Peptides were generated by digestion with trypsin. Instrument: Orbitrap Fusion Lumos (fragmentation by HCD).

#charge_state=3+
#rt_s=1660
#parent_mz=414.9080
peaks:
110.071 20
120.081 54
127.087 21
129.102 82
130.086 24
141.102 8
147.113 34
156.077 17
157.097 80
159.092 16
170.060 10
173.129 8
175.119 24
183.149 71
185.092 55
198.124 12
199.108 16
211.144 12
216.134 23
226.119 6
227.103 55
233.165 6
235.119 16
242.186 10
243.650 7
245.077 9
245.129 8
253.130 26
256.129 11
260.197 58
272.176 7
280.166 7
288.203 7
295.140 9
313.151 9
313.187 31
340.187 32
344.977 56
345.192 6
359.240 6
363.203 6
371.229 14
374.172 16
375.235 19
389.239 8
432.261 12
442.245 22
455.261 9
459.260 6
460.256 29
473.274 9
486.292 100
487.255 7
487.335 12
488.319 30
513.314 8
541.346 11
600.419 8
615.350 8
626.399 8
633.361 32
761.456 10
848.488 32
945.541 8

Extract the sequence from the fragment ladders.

For the precursor at m/z 414.9080 in charge state 3+, the neutral mass is 1241.702 Da.

y ladder as read from the C-terminus, with water plus a proton (19.018) as the base:
y1 147.113: +128.095 = K
y2 260.197: +113.084 = L/I
y3 389.239: +129.042 = E
y4 486.292: +97.053 = P
y5 633.361: +147.069 = F
y6 761.456: +128.095 = K
y7 848.488: +87.032 = S
y8 945.541: +97.053 = P
MH+ exceeds the last y ion by 297.17, corresponding to an unread stretch

Result: [297.17]PSKFPELK, incomplete where a mass is shown. Read L as L or I.

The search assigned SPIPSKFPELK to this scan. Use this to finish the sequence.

SPI accounts for the 297.17 gap (calc. 297.169).
The peptide's calculated mass is 1241.702 Da.

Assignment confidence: 0.99
Fragment ions: immonium F at 120.081, y1-H2O at 129.102, y1-NH3 at 130.086, y1 at 147.113, a2 at 157.097, b2 at 185.092, y2-H2O at 242.186, y4++ at 243.650, y2 at 260.197, b3-H2O at 280.166, int(PSK) at 313.187, int(PEL) at 340.187, int(SKF-H2O) at 345.192, int(SKF) at 363.203, y3-H2O at 371.229, int(FPE) at 374.172, y3 at 389.239, int(PSKF) at 460.256, y8++ at 473.274, y4 at 486.292, int(FPEL) at 487.255, y5-H2O at 615.350, y5 at 633.361, y6 at 761.456, y7 at 848.488, y8 at 945.541